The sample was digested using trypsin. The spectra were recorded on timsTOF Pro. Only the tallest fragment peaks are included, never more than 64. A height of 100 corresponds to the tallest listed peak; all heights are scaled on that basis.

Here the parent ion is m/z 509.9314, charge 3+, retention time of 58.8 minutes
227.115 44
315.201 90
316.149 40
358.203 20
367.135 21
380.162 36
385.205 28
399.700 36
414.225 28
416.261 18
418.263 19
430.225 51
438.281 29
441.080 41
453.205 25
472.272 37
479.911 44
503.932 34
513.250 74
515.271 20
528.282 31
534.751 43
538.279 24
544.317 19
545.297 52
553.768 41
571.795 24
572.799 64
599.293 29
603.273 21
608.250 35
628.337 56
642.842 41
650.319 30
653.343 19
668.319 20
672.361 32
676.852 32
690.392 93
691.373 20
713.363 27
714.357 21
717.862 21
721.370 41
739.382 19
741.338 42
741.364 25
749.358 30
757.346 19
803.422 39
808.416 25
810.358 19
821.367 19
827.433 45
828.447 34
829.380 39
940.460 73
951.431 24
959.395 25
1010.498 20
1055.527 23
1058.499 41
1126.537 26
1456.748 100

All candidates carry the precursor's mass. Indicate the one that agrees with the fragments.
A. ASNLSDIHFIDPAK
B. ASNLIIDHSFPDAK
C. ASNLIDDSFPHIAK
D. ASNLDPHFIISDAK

ASNLSDIHFIDPAK, listed as A.

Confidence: 99%
Peaks accounted for: 1456.748 y13, 690.392 y6, 315.201 y3, 628.337 y11^2+, 430.225 y4, 827.433 y7, 316.149 int LSD, 503.932 parent-H2O^3+, 672.361 y6-H2O, 676.852 y12-NH3^2+, 528.282 y9^2+, 414.225 y7^2+, 571.795 y10^2+, 821.367 b8-NH3